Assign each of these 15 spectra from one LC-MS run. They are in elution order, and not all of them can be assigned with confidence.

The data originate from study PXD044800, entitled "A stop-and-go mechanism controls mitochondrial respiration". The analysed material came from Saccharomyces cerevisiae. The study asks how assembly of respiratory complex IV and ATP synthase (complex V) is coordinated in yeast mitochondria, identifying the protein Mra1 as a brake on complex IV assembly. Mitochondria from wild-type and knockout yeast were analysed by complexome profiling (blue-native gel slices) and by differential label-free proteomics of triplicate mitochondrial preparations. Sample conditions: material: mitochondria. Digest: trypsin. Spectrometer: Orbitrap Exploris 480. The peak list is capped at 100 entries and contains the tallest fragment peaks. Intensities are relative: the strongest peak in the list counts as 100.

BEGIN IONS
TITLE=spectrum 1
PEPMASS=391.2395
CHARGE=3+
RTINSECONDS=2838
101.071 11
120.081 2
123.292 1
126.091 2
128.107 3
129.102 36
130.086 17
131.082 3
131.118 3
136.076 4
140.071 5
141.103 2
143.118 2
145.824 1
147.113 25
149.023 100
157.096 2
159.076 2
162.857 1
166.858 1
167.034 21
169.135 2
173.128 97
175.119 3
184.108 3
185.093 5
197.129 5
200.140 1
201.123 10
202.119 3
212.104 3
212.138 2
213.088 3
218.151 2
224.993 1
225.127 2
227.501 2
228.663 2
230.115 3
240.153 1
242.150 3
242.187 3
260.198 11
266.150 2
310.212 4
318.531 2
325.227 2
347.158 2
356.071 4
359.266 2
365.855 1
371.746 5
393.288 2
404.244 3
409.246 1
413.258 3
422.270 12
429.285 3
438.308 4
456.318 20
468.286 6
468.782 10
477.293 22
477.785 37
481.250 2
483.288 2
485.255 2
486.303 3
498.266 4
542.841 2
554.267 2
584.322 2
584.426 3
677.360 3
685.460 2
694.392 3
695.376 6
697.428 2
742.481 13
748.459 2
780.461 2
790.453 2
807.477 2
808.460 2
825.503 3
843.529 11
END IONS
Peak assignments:
173.128	a2
477.785	y9-NH3(2+)
129.102	y1-H2O
147.113	y1
477.293	y9-H2O(2+)
456.318	y4
130.086	y1-NH3
742.481	y7
422.270	y8(2+)
260.198	y2
101.071	immonium Q
843.529	y8
201.123	b2
197.129	internal PV
371.746	y7(2+)
438.308	y4-H2O
310.212	internal PVL
242.150	internal LQ
242.187	y2-H2O
413.258	y8-H2O(2+)
486.303	y9(2+)
131.082	internal TG-CO
212.104	internal QT-H2O
202.119	internal QT-CO
230.115	internal QT
169.135	internal PV-CO
685.460	y6
228.663	y4(2+)
159.076	internal TG
325.227	internal KPV
359.266	y3
542.841	y10(2+)
Candidates:
- SLQTGTKPVLK, high, 99%

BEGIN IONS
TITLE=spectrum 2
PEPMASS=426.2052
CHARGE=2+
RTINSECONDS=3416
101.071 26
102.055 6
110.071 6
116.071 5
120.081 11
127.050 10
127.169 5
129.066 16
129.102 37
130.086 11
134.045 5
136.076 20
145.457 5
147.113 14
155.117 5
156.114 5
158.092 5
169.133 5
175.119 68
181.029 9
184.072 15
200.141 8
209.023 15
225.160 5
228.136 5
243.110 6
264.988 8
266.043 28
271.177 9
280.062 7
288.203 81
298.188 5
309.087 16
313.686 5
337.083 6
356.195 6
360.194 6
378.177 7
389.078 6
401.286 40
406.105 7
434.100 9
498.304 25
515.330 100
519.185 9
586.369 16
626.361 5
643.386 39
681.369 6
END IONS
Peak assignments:
515.330	y4
288.203	y2
175.119	y1
401.286	y3
643.386	y6
266.043	b3
101.071	internal GA-CO
498.304	y4-NH3
309.087	a4
129.066	internal GA
586.369	y5
209.023	b2
434.100	b5-NH3
271.177	y2-NH3
181.029	a2
200.141	internal NI-CO
280.062	internal C(+47.98)GA
243.110	internal GAN
356.195	internal GANI
337.083	b4
158.092	y1-NH3
626.361	y6-NH3
313.686	y6-NH3(2+)
228.136	internal NI
Candidates:
- GC(+47.98)GANILR, fairly high, 90%

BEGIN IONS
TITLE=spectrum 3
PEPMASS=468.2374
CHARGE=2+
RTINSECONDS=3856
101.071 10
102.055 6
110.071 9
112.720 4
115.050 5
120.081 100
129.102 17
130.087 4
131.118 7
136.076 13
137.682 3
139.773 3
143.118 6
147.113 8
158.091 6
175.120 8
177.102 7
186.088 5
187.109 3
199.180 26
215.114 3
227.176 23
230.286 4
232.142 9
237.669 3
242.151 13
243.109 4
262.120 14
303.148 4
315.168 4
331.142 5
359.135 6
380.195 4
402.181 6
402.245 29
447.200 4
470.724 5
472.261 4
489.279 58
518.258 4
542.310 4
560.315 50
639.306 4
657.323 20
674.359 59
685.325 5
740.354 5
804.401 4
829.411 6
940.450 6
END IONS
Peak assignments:
120.081	immonium F
674.359	y7
489.279	y5
560.315	y6
402.245	y4
262.120	b3
232.142	y2
175.120	y1
158.091	y1-NH3
359.135	b4-NH3
115.050	b2
186.088	internal NA
447.200	b5
542.310	y6-H2O
804.401	y8-NH3
315.168	internal SGLG
215.114	y2-NH3
Candidates:
- GGFNASGLGR, high, 99%

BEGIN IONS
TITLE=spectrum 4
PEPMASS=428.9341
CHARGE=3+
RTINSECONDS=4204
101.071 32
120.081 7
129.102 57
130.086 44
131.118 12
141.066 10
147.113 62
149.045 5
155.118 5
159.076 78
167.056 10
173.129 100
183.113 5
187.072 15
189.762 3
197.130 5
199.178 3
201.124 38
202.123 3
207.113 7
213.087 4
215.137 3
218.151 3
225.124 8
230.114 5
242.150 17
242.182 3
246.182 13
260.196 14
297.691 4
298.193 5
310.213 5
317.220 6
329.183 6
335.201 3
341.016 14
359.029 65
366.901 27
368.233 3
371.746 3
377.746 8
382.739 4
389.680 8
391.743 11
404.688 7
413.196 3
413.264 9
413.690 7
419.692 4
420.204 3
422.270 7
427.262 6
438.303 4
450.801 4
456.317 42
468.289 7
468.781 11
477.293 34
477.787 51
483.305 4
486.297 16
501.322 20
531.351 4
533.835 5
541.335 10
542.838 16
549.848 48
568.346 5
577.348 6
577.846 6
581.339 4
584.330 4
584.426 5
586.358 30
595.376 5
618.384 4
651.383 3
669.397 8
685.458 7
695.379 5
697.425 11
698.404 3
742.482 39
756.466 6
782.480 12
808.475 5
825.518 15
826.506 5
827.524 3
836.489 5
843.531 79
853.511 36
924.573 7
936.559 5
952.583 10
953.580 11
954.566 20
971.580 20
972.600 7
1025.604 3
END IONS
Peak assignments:
173.129	a2
843.531	y8
159.076	internal TG
147.113	y1
129.102	y1-H2O
477.787	y9-NH3(2+)
130.086	y1-NH3
456.317	y4
742.482	y7
201.124	b2
477.293	y9-H2O(2+)
101.071	immonium Q
586.358	y11(2+)
954.566	y9-NH3
971.580	y9
242.150	internal LQ
486.297	y9(2+)
542.838	y10(2+)
825.518	y8-H2O
260.196	y2
953.580	y9-H2O
141.066	internal TG-H2O
413.264	y8-H2O(2+)
685.458	y6
422.270	y8(2+)
329.183	internal SLQ
577.846	y11-NH3(2+)
577.348	y11-H2O(2+)
183.113	b2-H2O
310.213	internal PVL
230.114	internal QT
197.130	internal PV
533.835	y10-H2O(2+)
826.506	y8-NH3
371.746	y7(2+)
1025.604	b10
Candidates:
- LSLQTGTKPVLK, high, 99%

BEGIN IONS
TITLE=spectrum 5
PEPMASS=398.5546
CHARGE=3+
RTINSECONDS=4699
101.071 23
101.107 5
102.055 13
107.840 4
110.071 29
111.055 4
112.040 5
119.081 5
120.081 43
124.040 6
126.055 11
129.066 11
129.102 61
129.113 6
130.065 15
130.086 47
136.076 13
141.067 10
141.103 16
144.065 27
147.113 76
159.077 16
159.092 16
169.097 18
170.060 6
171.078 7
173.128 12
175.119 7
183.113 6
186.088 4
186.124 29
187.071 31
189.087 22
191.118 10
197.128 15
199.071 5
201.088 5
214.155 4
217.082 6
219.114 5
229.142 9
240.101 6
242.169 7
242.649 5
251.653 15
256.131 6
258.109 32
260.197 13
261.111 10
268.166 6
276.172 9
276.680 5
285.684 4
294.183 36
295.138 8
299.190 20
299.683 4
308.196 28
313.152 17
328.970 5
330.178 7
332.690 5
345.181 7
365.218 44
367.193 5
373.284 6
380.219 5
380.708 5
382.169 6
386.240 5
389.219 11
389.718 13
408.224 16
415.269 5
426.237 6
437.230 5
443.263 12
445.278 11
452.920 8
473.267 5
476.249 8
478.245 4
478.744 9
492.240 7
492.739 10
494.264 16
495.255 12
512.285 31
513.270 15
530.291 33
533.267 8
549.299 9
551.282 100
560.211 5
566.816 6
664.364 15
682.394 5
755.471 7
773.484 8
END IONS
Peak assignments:
551.282	y5
147.113	y1
129.102	y1-H2O
130.086	y1-NH3
365.218	y3
120.081	immonium F
294.183	y2
530.291	b5
258.109	internal GEA
512.285	b5-H2O
313.152	b3-NH3
494.264	y4
664.364	y6
513.270	b5-NH3
102.055	immonium E
443.263	b4
276.172	y2-H2O
476.249	y4-H2O
533.267	y5-H2O
330.178	b3
240.101	internal GEA-H2O
426.237	b4-NH3
183.113	y3(2+)
332.690	y6(2+)
367.193	y7-H2O(2+)
682.394	b7-H2O
101.107	immonium K
386.240	internal SK(+57.02)L
415.269	a4
Candidates:
- GSK(+57.02)LSLGEAFK, low, 45%
- (+57.02)-GSKLSLGEAFK, very low, 30%
- another sequence or form, very low, 25%
The peaks do not settle the modification site.

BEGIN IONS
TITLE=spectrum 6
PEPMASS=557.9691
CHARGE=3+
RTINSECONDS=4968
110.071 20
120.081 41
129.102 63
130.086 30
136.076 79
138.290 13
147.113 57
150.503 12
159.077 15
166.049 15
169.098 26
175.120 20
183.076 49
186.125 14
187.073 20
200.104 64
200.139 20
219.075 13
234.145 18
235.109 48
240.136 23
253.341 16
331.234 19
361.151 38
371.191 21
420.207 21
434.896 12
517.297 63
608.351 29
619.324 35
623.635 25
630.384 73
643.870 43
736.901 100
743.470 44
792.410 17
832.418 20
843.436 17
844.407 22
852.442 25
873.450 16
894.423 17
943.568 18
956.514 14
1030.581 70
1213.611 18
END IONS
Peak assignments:
736.901	y14(2+)
630.384	y6
1030.581	y10
200.104	b2
129.102	y1-H2O
517.297	y5
147.113	y1
183.076	b2-NH3
743.470	y7
643.870	y12(2+)
130.086	y1-NH3
608.351	y11(2+)
371.191	internal IGEA
187.073	internal GE
331.234	y3
159.077	internal SA
Candidates:
- AQGEAK(+57.02)SAELIGEAIK, medium, 75%
- another sequence or form, very low, 25%

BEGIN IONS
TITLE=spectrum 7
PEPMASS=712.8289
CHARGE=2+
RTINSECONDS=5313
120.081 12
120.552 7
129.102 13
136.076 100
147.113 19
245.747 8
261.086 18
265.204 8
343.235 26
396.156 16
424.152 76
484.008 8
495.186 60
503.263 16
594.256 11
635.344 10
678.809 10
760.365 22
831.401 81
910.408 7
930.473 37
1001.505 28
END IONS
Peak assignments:
136.076	immonium Y
831.401	y7
424.152	b3
495.186	b4
930.473	y8
1001.505	y9
343.235	y3
760.365	y6
147.113	y1
261.086	b2
503.263	y4
396.156	a3
129.102	y1-H2O
594.256	b5
Candidates:
- YD(-18.01)YAVAEQC(+57.02)PVK, fairly high, 85%
- another sequence or form, very low, 15%

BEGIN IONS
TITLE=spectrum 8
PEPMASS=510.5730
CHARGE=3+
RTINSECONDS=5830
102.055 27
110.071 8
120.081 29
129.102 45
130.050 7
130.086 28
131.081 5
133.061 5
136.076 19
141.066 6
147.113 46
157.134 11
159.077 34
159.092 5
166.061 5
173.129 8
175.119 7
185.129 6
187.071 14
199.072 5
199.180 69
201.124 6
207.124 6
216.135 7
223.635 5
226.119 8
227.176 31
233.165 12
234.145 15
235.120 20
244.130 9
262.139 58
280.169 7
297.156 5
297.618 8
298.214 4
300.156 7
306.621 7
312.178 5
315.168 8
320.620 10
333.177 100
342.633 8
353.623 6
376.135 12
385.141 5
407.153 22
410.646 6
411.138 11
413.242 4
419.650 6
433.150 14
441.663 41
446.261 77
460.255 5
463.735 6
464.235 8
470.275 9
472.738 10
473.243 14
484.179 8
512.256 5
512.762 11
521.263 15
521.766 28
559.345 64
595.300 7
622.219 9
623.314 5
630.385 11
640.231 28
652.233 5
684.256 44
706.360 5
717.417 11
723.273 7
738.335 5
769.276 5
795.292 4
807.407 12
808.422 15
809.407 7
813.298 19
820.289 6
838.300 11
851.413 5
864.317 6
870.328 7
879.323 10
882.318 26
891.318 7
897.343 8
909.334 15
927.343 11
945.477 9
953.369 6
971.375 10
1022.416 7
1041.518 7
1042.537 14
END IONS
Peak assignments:
333.177	y3
446.261	y4
559.345	y5
262.139	y2
147.113	y1
129.102	y1-H2O
684.256	b6
120.081	immonium F
130.086	y1-NH3
102.055	immonium E
882.318	b8-H2O
813.298	b7
630.385	y6
717.417	y7
971.375	b9
244.130	y2-H2O
315.168	y3-H2O
300.156	internal IAD
223.635	y4(2+)
298.214	internal ALI
795.292	b7-H2O
413.242	internal LIAD
Candidates:
- DAPTFQESALIADK plus an aluminium ion in place of three protons (+23.958 Da), site not determined, fairly high, 90%

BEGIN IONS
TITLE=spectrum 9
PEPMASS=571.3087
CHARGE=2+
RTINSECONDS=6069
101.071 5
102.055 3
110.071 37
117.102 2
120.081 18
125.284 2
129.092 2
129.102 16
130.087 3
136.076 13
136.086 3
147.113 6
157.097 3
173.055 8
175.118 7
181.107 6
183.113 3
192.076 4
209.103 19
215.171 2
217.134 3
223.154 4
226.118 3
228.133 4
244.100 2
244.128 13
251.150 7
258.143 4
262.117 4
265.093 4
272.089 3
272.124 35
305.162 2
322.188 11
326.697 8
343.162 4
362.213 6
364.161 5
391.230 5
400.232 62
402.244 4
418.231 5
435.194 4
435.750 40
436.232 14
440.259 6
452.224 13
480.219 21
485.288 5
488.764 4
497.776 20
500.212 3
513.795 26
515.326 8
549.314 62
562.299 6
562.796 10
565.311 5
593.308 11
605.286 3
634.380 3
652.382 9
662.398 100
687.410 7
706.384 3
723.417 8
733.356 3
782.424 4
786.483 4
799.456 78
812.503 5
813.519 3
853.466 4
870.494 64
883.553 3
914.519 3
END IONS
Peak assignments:
662.398	y5
799.456	y6
870.494	y7
400.232	y6(2+)
549.314	y4
435.750	y7(2+)
110.071	immonium H
272.124	b3
513.795	y9(2+)
480.219	b5
209.103	internal AH
120.081	immonium F
129.102	internal GV-CO
436.232	y3
452.224	a5
244.128	a3
593.308	b6
322.188	y2
562.796	precursor-NH3(2+)
173.055	b2
251.150	internal HL
181.107	internal AH-CO
562.299	precursor-H2O(2+)
485.288	y8(2+)
565.311	a6
853.466	y7-NH3
782.424	y6-NH3
223.154	internal HL-CO
343.162	b4
488.764	b9(2+)
228.133	internal LN
706.384	b7
157.097	internal GV
305.162	y2-NH3
Candidates:
- DGVAHLLNRF, high, 99%

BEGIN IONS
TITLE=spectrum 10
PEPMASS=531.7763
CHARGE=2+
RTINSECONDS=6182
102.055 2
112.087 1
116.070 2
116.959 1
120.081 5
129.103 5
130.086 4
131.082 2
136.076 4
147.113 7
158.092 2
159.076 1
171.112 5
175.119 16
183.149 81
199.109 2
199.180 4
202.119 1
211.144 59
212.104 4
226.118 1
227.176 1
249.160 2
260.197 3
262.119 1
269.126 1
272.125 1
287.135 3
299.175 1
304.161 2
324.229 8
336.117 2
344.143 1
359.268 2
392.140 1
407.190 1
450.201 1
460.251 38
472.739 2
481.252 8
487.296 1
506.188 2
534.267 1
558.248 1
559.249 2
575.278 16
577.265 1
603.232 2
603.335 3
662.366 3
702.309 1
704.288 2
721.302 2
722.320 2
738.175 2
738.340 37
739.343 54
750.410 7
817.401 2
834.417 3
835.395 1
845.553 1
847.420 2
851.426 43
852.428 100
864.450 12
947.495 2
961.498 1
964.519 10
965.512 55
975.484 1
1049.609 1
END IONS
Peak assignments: nothing assigned
Candidates: unidentified

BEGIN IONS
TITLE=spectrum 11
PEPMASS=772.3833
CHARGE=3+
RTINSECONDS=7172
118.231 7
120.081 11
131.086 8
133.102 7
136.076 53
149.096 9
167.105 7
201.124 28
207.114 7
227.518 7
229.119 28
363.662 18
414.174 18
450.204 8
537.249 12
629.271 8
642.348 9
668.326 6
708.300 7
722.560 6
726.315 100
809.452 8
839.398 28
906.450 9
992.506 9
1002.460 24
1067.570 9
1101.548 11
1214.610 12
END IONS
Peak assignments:
726.315	y8
136.076	immonium Y
839.398	y9
201.124	a2
229.119	b2
1002.460	y10
414.174	y5
363.662	y8(2+)
1214.610	b12
1101.548	y11
642.348	b6
629.271	y7
708.300	y8-H2O
Candidates:
- DIAQTLANSSNVVYLPSQHSGGG, fairly high, 90%

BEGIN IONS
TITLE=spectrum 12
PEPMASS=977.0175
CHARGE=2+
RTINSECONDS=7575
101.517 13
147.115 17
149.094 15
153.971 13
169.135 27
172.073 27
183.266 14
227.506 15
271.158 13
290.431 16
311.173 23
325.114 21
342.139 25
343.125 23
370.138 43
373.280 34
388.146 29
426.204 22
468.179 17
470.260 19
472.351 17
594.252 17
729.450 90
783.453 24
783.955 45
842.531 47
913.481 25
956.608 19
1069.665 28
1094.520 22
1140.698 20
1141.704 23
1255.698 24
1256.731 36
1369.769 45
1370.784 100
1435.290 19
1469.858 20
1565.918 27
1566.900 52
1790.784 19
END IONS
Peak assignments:
729.450	y7
842.531	y8
783.955	y15(2+)+i
1369.769	y13
370.138	b4-H2O
373.280	y3
388.146	b4
1069.665	y10
783.453	y15(2+)
311.173	internal NPV
1141.704	y11+i
1140.698	y11
147.115	y1
468.179	b5-NH3
472.351	y4
Candidates:
- ESGNPVNDANLLGAEVLIK, high, 99%

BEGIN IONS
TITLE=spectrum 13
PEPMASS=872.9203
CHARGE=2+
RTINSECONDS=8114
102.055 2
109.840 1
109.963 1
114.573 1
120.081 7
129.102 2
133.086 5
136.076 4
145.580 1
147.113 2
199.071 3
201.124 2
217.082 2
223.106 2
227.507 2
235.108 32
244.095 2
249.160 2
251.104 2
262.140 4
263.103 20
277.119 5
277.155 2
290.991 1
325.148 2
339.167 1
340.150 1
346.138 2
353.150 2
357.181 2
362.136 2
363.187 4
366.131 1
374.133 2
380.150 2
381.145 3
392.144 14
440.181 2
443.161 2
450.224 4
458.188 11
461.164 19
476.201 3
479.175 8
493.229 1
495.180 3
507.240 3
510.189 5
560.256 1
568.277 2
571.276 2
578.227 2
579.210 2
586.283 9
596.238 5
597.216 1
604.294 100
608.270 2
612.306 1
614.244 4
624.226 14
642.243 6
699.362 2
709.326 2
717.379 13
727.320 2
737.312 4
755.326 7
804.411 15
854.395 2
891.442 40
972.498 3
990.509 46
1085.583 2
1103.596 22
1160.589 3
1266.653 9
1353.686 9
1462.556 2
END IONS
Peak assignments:
604.294	y6
990.509	y10
891.442	y9
235.108	a2
1103.596	y11
263.103	b2
461.164	b4-H2O
804.411	y8
624.226	b5-H2O
392.144	b3
717.379	y7
458.188	internal PGSTD
1353.686	y13
1266.653	y12
586.283	y6-H2O
479.175	b4
120.081	immonium F
755.326	b6
642.243	b5
277.119	internal FQ(+0.98)
614.244	a5
450.224	y4
363.187	y3
136.076	immonium Y
737.312	b6-H2O
262.140	y2
507.240	y5
199.071	internal Q(+0.98)S-H2O
972.498	y10-H2O
854.395	b7
249.160	internal YI-CO
129.102	y1-H2O
699.362	y7-H2O
217.082	internal Q(+0.98)S
251.104	internal SY
147.113	y1
223.106	internal SY-CO
1085.583	y11-H2O
201.124	internal SL
374.133	b3-H2O
277.155	internal YI
493.229	internal Q(+0.98)SYI
Candidates:
- DFQ(+0.98)SYIVSSLPGSTDK, high, 99%

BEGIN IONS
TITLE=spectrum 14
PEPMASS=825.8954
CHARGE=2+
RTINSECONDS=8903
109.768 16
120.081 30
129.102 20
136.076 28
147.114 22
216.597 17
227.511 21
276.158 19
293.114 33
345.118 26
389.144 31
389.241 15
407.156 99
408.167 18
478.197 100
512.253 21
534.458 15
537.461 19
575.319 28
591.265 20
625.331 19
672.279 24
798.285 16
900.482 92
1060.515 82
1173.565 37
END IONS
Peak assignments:
478.197	b4
407.156	b3
900.482	y7
1060.515	y8
293.114	b2
389.144	b3-H2O
575.319	y4
136.076	immonium Y
147.114	y1
512.253	internal PLDW
129.102	y1-H2O
625.331	internal PLDWI
276.158	y2
389.241	y3
Candidates:
- (+27.99)-TYNALC(+57.02)PLDWIEK, fairly high, 85%
- another sequence or form, very low, 15%

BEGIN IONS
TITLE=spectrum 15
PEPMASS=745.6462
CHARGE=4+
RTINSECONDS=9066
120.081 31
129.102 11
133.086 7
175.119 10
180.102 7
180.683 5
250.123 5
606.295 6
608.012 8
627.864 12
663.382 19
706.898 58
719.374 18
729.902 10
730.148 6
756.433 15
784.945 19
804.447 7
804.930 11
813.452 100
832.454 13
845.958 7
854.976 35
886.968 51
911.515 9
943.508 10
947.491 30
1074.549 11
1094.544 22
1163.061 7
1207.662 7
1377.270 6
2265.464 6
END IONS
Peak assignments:
886.968	y18(2+)
120.081	immonium F
947.491	b8
1094.544	b9
719.374	b6
832.454	b7
1074.549	y21(2+)
943.508	y19(2+)
175.119	y1
606.295	b5
Candidates:
- KESNFLIDFLMGGVSAAVAK(+57.02)TAASPIER, very low, 30%
- another sequence or form, medium, 70%